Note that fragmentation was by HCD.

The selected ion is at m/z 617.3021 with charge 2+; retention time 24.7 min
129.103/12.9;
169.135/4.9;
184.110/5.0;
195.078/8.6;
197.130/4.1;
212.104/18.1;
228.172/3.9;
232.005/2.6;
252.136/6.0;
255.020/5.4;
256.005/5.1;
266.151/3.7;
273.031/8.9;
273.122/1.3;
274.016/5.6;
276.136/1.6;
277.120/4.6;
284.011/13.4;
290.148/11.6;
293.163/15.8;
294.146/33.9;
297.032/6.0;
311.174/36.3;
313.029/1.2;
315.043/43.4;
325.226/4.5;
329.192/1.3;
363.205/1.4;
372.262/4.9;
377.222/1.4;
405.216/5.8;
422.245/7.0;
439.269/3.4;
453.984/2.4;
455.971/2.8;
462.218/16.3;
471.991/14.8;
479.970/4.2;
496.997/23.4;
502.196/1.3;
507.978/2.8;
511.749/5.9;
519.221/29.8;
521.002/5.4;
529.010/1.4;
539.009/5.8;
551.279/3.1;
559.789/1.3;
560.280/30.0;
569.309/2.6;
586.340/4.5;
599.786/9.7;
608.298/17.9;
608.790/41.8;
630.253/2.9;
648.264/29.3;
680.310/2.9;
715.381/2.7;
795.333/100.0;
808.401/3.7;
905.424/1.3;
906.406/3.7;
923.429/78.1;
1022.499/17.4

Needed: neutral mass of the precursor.
In daltons, 1232.590, from (m/z − 1.00728) × 2.

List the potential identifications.
NPVKFEGGDRD 99%

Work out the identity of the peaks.
169.135 -> internal PV-CO, 184.110 -> a2, 195.078 -> b2-NH3, 197.130 -> internal PV, 212.104 -> b2, 228.172 -> internal VK, 273.122 -> y2-NH3, 277.120 -> internal FE, 290.148 -> y2, 293.163 -> b3-H2O, 294.146 -> b3-NH3, 311.174 -> b3, 325.226 -> internal PVK, 405.216 -> internal KFE, 422.245 -> b4-NH3, 439.269 -> b4, 462.218 -> y8++, 502.196 -> y5-NH3, 511.749 -> y9++, 519.221 -> y5, 551.279 -> y10-H2O++, 560.280 -> y10++, 569.309 -> b5-NH3, 586.340 -> b5, 608.298 -> prec-H2O++, 608.790 -> prec-NH3++, 630.253 -> y6-H2O, 648.264 -> y6, 715.381 -> b6, 795.333 -> y7, 905.424 -> y8-H2O, 906.406 -> y8-NH3, 923.429 -> y8, 1022.499 -> y9

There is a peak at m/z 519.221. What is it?
The peak at m/z 519.221 comes from y5, that is, the last 5 residues (GGDRD), charge 1+.

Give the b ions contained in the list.
b2, b3, b4, b5 and b6.

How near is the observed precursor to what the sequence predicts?
Calc. m/z 617.2966, error +9.0 ppm.

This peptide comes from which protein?
Protein disulfide-isomerase A4 (PDIA4, P13667), residues 613 to 623.